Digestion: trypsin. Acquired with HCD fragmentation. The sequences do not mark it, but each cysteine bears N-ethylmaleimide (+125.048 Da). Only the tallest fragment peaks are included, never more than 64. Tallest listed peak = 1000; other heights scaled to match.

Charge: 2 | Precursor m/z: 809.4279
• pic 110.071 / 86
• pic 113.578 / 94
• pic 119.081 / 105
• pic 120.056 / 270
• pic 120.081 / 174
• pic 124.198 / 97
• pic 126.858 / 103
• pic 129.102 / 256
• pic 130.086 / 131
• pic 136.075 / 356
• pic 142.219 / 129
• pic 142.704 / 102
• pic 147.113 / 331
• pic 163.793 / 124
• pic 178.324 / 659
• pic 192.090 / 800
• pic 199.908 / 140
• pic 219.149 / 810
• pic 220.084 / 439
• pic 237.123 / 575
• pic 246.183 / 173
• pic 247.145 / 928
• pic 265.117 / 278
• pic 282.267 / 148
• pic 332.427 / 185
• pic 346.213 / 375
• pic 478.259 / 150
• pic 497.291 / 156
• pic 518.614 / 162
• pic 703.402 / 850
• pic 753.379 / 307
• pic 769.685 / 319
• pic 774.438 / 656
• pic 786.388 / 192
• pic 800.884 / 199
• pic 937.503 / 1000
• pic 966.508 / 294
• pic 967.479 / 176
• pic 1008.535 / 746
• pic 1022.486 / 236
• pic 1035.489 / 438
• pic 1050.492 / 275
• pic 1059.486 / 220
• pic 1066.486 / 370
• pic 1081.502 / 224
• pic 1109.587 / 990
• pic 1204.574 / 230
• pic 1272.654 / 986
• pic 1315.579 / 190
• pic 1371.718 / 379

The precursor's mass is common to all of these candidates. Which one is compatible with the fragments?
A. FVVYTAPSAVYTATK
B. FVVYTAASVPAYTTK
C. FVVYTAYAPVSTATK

FVVYTAYAPVSTATK, candidate C.

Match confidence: 0.99
Annotation: 120.081: immonium F, 129.102: y1-H2O, 130.086: y1-NH3, 136.075: immonium Y, 147.113: y1, 219.149: a2, 237.123: int(YT-CO), 247.145: b2, 265.117: int(YT), 346.213: b3, 703.402: y7, 774.438: y8, 937.503: y9, 1008.535: y10, 1109.587: y11, 1272.654: y12, 1371.718: y13